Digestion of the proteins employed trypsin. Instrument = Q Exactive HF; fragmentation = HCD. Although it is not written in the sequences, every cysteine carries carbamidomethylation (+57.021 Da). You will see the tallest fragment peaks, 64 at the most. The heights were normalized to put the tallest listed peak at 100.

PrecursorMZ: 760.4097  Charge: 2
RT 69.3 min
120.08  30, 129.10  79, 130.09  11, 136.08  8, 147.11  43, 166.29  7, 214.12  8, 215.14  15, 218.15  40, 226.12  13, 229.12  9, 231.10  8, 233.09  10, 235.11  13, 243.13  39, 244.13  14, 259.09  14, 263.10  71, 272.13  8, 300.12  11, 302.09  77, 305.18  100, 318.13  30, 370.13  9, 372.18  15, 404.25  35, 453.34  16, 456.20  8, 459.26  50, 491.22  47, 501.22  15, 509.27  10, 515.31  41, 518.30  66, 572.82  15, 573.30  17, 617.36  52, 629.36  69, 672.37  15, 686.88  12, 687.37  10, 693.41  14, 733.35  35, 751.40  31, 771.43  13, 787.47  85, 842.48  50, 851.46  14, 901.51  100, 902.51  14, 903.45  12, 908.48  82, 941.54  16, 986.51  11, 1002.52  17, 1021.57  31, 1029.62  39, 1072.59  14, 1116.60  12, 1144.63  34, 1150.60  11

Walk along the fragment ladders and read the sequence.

The 2+ precursor ion, m/z 760.4097, has neutral mass 1518.805 Da.

Reading from the C-terminal end, the y series starts at water plus a proton (19.018):
y1 147.11: +128.09 = K
y2 218.15: +71.04 = A
y3 305.18: +87.03 = S
y4 404.25: +99.07 = V
y5 518.30: +114.05 = N
y6 617.36: +99.06 = V
y8 787.47: +170.11 = maybe A + V, or G + L/I; order not shown
y9 901.51: +114.04 = N
y10 1029.62: +128.11 = K
y11 1144.63: +115.01 = D
Gap from the last y ion to MH+: 375.18 = an open gap

b series from the N-terminal end, starting value H+ (1.007):
b2 263.10: +262.09 = maybe D + F, or M + M; order not shown
b4 491.22: +228.12 = maybe D + L/I, or E + V; order not shown
b6 733.35: +242.13 = maybe E + L/I, or K + N; order not shown
b8 903.45: +170.10 = maybe A + V, or G + L/I; order not shown
b9 1002.52: +99.07 = V

Across the two ladders, b 263.10 to the complement of y 1144.63: 113.09 = L/I

What the steps support is [gap 262.09]LDKN[gap 170.10]VNVSAK; they leave the rest open. L = Leu or Ile.

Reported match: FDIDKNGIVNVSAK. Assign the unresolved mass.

FD weighs 262.095, for the gap of 262.09.
GI weighs 170.106, for the gap of 170.10.
Its calculated mass is 1518.804 Da, and the precursor gives 1518.805.

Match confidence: very high, 99%
Interpreted peaks: 120.08 -> imm(F), 129.10 -> y1-H2O, 130.09 -> y1-NH3, 147.11 -> y1, 214.12 -> internal VN, 218.15 -> y2, 229.12 -> internal DI, 235.11 -> a2, 244.13 -> internal DK, 263.10 -> b2, 305.18 -> y3, 404.25 -> y4, 491.22 -> b4, 515.31 -> y10++, 518.30 -> y5, 572.82 -> y11++, 617.36 -> y6, 629.36 -> y12++, 686.88 -> y13++, 687.37 -> b13++, 733.35 -> b6, 751.40 -> parent-H2O++, 787.47 -> y8, 901.51 -> y9, 903.45 -> b8, 1002.52 -> b9, 1029.62 -> y10, 1144.63 -> y11